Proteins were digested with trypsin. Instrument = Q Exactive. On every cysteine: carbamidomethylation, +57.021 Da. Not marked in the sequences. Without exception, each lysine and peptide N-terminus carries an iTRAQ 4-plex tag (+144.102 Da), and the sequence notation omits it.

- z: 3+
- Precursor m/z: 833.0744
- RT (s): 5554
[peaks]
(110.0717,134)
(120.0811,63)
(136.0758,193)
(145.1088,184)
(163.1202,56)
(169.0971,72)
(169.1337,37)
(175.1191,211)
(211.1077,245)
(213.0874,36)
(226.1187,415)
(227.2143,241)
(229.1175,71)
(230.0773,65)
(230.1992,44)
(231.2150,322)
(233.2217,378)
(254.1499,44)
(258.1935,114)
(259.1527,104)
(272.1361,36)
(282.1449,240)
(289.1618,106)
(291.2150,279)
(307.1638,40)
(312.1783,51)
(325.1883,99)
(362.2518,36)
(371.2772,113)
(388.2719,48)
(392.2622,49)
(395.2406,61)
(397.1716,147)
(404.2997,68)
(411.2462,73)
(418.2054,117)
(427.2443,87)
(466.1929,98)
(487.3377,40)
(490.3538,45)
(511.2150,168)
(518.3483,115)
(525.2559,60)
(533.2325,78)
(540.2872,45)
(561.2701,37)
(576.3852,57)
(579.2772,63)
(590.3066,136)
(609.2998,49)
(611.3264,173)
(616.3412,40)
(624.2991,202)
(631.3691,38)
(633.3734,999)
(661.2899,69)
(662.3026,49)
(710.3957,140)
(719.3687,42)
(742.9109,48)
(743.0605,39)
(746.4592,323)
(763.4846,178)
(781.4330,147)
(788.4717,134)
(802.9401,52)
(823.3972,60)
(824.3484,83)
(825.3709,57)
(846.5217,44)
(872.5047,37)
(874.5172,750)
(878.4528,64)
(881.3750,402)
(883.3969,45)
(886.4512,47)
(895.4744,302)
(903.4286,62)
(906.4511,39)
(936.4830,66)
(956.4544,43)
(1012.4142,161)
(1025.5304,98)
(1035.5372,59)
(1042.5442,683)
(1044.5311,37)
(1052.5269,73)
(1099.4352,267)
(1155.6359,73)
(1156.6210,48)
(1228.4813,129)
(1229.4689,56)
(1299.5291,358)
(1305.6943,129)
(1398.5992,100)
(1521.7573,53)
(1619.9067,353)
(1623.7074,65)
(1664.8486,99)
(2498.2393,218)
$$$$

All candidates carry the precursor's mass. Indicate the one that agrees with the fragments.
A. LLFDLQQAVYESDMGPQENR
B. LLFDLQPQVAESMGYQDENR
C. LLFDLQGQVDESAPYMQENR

Answer: B

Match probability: 0.99
Labelled peaks: b4 633.3734, b6 874.5172, y7 881.3750, y11 1299.5291, b5 746.4592, y1 175.1191, imm. Y 136.0758, cleaved tag 145.1088, y8 1012.4142, y10 1228.4813, y3 418.2054, b3 518.3483, b1 258.1935, b2 371.2772, y2 289.1618, y12 1398.5992, internal-PQV 325.1883, y6 824.3484, y4 533.2325, y5 661.2899, y14 1623.7074, imm. F 120.0811, a3 490.3538, a1 230.1992, a6 846.5217, y2-NH3 272.1361